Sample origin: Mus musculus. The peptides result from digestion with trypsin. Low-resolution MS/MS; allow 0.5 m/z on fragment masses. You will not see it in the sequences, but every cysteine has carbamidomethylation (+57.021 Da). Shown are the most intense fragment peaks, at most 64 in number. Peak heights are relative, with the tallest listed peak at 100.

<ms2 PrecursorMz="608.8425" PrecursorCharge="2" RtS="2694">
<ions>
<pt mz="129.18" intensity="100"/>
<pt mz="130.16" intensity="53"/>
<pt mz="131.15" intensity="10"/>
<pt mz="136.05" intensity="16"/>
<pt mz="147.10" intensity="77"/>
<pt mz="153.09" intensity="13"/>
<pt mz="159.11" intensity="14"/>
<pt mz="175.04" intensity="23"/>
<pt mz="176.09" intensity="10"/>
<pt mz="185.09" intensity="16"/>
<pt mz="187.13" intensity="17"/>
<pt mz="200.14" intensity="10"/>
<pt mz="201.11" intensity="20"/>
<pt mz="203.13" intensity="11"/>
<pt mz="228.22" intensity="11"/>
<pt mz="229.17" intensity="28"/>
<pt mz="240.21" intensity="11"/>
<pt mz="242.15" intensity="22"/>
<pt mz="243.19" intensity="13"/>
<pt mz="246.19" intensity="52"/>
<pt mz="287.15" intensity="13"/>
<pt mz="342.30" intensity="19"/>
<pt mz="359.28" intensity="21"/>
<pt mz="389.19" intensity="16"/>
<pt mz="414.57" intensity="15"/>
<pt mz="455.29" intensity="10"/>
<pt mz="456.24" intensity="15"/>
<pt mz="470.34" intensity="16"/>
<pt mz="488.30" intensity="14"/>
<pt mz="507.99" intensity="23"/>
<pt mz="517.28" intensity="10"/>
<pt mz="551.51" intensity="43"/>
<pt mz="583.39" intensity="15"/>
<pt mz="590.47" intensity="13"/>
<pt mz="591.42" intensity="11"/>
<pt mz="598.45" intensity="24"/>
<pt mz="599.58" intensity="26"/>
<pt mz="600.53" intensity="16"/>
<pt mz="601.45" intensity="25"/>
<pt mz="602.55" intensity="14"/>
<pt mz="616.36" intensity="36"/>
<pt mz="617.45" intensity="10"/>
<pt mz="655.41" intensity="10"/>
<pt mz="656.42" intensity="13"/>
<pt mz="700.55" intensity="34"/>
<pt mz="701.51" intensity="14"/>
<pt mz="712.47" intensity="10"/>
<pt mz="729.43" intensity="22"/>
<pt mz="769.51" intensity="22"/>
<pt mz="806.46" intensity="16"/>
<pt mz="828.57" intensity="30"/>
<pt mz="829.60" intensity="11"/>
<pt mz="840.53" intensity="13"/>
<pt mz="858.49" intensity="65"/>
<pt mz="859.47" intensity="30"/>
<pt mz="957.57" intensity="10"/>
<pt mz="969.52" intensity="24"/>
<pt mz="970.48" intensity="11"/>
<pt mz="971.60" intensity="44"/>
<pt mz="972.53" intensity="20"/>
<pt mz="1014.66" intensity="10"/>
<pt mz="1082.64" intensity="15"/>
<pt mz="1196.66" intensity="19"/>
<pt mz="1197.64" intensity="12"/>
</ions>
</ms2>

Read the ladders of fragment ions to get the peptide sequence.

Neutral mass 1215.670 Da (precursor m/z 608.8425, 2+).

The y series goes from the C-terminus, and its starting value is water plus a proton (19.018):
y1 147.10: +128.08 = K/Q
y2 246.19: +99.09 = V
y3 359.28: +113.09 = L/I
y4 488.30: +129.02 = E
y5 601.45: +113.15 = L/I
y6 700.55: +99.10 = V
y7 828.57: +128.02 = K/Q
y8 957.57: +129.00 = E
y9 1014.66: +57.09 = G
Remaining mass between the last y ion and MH+: 202.02 = possibly A + M, or D + S, or T + T (order not shown)

b-ion series, N-terminus onward, starting at 1.007 (a proton):
b2 203.13: +202.12 = possibly A + M, or D + S, or T + T (order not shown)
b ion 389.19: +186.06 = possibly W, or A + D, or E + G, or S + V (order not shown)
b ion 517.28: +128.09 = K/Q
b ion 616.36: +99.08 = V
b ion 729.43: +113.07 = L/I
b ion 858.49: +129.06 = E
b ion 971.60: +113.11 = L/I
The whole peptide (MH+ - H2O) lies 227.07 above the last b ion, matching possibly A + R, or K/Q + V, or L/I + N (order not shown)

Putting the steps together: <202.12>GE(K/Q)VLELV(K/Q). This is not a full sequence. L stands for leucine or isoleucine, which have the same mass.

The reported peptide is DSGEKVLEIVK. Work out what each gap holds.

202.12 Da is DS, whose residues add up to 202.059.
Peptide mass: 1215.671 Da (calculated).

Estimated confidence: high
Annotation: {"129.18": "y1-H2O", "147.10": "y1", "858.49": "b8", "246.19": "y2", "971.60": "b9", "551.51": "y10 2+", "616.36": "b6", "700.55": "y6", "859.47": "b8 13C", "828.57": "y7", "229.17": "y2-NH3", "601.45": "y5", "175.04": "a2", "507.99": "y9 2+", "242.15": "b3-H2O", "729.43": "b7", "359.28": "y3", "972.53": "b9 13C", "342.30": "y3-NH3", "389.19": "b4", "470.34": "y4-H2O or y8-H2O 2+", "185.09": "b2-H2O", "583.39": "y5-H2O", "701.51": "y6 13C", "488.30": "y4", "840.53": "b8-H2O", "228.22": "y2-H2O", "829.60": "y7 13C", "203.13": "b2", "517.28": "b5", "957.57": "y8", "1014.66": "y9", "712.47": "b7-NH3", "617.45": "b6 13C"}